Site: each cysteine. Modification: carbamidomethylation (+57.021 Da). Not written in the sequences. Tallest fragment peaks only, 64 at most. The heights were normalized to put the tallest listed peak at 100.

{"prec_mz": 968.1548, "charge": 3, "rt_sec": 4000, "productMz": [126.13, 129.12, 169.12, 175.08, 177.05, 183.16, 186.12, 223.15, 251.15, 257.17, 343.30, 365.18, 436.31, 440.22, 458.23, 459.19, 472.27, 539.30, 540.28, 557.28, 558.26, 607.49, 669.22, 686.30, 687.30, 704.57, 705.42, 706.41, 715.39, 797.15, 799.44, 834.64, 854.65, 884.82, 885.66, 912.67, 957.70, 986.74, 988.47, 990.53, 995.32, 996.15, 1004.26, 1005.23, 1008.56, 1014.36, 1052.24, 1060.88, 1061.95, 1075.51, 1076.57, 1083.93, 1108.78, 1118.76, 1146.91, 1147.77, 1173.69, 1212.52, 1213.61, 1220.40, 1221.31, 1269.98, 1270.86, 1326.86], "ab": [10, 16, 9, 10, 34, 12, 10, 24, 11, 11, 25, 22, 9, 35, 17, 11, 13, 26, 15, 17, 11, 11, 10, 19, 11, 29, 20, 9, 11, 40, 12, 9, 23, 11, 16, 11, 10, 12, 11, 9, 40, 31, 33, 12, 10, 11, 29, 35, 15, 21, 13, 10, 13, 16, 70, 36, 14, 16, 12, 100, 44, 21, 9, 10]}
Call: SYNVFGDIAIDDVSLNNCALPPVRPR
Confidence in the match: 90%
Chemical formula: C127H200N36O40S; Precursor mass error: -0.6 ppm; Explained intensity: 33%; Cleavages seen: 10 of 25; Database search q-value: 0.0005; From protein: MAM and LDL-receptor class A domain-containing protein 1-like (A0A913XHN7); Species: Exaiptasia diaphana; Observed mass: 2901.443 Da
Fragment annotation:
m/z 175.08: y1
m/z 834.64: y7
m/z 797.15: y14++
m/z 854.65: y15++
m/z 1004.26: y18++
m/z 1060.88: y19++
m/z 1146.91: y21++
m/z 1220.40: y22++
m/z 1269.98: y23++
m/z 1326.86: y24++
m/z 251.15: b2
m/z 365.18: b3
m/z 990.53: b18-H2O++
m/z 223.15: a2

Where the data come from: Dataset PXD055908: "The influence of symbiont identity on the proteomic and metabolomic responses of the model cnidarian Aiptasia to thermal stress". Sample source (organism): Exaiptasia diaphana. Sample details: material: host tissue fraction (symbionts removed). Proteolysis: trypsin. Instrument used: Orbitrap Fusion Lumos. Fragmentation used: HCD. Fragment tolerance: 0.5 m/z.